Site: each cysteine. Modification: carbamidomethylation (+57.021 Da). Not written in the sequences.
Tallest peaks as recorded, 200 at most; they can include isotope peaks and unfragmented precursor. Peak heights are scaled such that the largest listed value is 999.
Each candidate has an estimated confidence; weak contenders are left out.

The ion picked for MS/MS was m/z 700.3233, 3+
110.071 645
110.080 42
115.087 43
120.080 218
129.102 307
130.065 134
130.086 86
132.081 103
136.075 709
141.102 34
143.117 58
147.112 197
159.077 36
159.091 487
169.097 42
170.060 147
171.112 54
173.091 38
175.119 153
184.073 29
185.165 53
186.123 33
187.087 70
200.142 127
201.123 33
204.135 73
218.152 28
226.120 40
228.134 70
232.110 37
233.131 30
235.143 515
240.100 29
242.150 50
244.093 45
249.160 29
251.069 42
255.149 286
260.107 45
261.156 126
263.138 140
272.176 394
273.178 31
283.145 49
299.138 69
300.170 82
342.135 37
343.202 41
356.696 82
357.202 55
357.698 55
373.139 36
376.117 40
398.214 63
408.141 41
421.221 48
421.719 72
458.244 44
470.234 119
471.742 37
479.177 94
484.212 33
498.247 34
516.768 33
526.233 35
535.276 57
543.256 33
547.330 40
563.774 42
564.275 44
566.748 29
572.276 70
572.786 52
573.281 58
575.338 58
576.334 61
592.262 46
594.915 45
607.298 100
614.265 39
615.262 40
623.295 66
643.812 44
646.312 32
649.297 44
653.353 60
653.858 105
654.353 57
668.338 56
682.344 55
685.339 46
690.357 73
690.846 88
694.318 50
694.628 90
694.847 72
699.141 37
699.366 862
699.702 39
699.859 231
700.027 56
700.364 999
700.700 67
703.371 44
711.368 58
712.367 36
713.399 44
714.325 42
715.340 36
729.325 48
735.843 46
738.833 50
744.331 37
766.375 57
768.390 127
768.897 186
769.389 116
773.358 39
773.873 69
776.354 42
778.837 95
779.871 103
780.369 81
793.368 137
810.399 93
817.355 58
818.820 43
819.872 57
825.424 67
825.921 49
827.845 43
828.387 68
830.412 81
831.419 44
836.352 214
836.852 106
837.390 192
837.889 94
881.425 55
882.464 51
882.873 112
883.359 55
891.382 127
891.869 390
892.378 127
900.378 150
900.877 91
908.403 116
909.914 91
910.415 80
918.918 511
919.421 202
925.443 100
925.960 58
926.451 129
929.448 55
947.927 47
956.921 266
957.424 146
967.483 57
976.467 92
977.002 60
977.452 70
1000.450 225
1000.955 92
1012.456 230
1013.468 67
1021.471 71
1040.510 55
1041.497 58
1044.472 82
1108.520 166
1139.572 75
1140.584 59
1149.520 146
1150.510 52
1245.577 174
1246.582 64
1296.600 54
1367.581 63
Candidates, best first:
1. VYYDEAIHSIDWHHEGK - firm, 99%
Modifications: none
Explained intensity: 35%
Backbone bonds with an ion: 14 of 16
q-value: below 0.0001
Annotation: 110.071: imm H, 129.102: y1-H2O, 130.086: y1-NH3, 136.075: imm Y, 147.112: y1, 159.091: imm W, 186.123: y2-H2O, 201.123: int SI, 204.135: y2, 235.143: a2, 263.138: b2, 398.214: a3, 408.141: int YDE, 470.234: y4, 479.177: int YDEA, 607.298: y5, 623.295: y10 2+, 694.318: p-H2O 3+, 715.340: y12 2+, 776.354: y6-NH3, 779.871: y13 2+, 780.369: y13 2+ M+1, 793.368: y6, 828.387: y14-H2O 2+, 837.390: y14 2+, 837.889: y14 2+ M+1, 891.382: y7-NH3, 892.378: y7-NH3 M+1, 908.403: y7, 909.914: y15-H2O 2+, 910.415: y15-H2O 2+ M+1, 918.918: y15 2+, 919.421: y15 2+ M+1, 1000.450: y16 2+, 1000.955: y16 2+ M+1, 1021.471: y8, 1108.520: y9, 1245.577: y10, 1246.582: y10 M+1

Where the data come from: Species listed for the study: Homo sapiens and Mus musculus. Sample conditions: strain: C57BL/6; material: cerebellum; genotype: Sacs knockout; extract: whole tissue lysate (8 M urea); method: Orbitrap Exploris 480. Protease used: trypsin. Ions fragmented via HCD.